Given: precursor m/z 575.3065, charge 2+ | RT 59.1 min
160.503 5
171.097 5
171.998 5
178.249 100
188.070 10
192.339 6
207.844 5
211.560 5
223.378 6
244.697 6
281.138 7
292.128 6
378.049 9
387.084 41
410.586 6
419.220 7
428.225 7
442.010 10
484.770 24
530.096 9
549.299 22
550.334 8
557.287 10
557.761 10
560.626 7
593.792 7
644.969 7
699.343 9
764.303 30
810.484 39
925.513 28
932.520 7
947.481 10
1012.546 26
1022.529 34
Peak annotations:
419.220 → b7-H2O^2
428.225 → b7^2
484.770 → b8^2
550.334 → y4
699.343 → b6
810.484 → y6
925.513 → y7
1012.546 → y8
Assignment: HSDFIVRLY [0.99]
Modifications: none
Formula: C54H80N14O14
Precursor error: +0.5 ppm
Cleavages seen: 7 of 8
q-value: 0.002
Protein's organism: Homo sapiens
Order not shown by the fragments: F4-I5

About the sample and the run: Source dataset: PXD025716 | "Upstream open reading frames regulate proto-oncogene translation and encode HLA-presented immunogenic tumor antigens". Organism: Homo sapiens. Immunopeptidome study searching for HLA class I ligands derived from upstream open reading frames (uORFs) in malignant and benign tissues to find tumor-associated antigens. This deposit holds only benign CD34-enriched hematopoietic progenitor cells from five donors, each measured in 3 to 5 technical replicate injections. Sample details: material: CD34-enriched hematopoietic progenitor cells from mobilized blood; clinical group: benign (no hematological malignancy); extract: HLA class I peptides (W6/32 immunoaffinity); method: nano-LC-MS/MS, Orbitrap Fusion Lumos, CID, positive. Digestion: none; peptides measured without protease treatment. Peptides were fragmented with CID.